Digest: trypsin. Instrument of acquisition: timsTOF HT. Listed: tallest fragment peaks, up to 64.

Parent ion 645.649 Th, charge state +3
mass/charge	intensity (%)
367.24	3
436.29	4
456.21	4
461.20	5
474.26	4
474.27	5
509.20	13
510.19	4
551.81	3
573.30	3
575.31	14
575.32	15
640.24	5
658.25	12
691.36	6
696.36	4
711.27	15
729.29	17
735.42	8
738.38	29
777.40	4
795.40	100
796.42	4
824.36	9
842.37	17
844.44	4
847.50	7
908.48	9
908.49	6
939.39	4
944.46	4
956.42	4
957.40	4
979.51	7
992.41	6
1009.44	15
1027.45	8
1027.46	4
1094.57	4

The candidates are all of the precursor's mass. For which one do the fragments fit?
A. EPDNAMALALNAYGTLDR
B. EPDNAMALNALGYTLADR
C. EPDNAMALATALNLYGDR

B, peptide EPDNAMALNALGYTLADR.

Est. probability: 0.99
Marked peaks: 474.26 y4, 509.20 b5-H2O, 510.19 b5-NH3, 575.31 y5, 640.24 b6-H2O, 658.25 b6, 696.36 y13-NH3²⁺, 711.27 b7-H2O, 729.29 b7, 738.38 y6, 777.40 y7-H2O, 795.40 y7, 824.36 b8-H2O, 842.37 b8, 908.48 y8, 939.39 b9-NH3, 956.42 b9, 979.51 y9, 1009.44 b10-H2O, 1027.45 b10